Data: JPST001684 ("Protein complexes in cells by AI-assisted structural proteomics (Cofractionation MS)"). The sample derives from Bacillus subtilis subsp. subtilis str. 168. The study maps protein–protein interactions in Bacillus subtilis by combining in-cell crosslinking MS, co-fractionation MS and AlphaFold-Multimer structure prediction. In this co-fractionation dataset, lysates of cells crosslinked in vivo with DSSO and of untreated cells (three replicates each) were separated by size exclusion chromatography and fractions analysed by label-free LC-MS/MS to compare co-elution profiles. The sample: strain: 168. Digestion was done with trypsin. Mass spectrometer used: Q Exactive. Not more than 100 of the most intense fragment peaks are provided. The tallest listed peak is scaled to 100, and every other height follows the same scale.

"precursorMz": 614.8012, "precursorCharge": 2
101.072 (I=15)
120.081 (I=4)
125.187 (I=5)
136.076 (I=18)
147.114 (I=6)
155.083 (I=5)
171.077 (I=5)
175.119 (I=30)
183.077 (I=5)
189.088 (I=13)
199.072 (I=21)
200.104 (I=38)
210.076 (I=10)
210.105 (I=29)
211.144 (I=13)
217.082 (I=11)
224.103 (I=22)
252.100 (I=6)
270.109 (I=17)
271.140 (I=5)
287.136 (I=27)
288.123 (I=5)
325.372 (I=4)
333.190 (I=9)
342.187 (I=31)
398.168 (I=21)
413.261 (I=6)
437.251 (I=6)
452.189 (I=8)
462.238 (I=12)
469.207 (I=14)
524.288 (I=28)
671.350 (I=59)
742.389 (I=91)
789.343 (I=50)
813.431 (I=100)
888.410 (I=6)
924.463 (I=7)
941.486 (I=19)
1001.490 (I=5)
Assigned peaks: 175.12 y1 +R; 437.25 y3 +YV; 524.29 y4 +S; 671.35 y5 +F; 742.39 y6 +A; 813.43 y7 +A; 941.49 y8 +Q; 217.08 b2 +ES; 288.12 b3 +A; 924.46 y8-NH3; 462.24 y8-H2O 2+; 199.07 b2-H2O; 270.11 b3-H2O; 398.17 b4-H2O; 469.21 b5-H2O; 189.09 a2; 200.10 internal-AQ; 271.14 internal-AQA; 287.14 internal-SAQ; 101.07 imm(Q); 120.08 imm(F); 136.08 imm(Y)
Proposed sequence: ESAQAAFSYVR, 99%
From protein: Lon protease 1 (lon1, P37945)
Residues: 634-644
Order not shown by the fragments: E1-S2, Y9-V10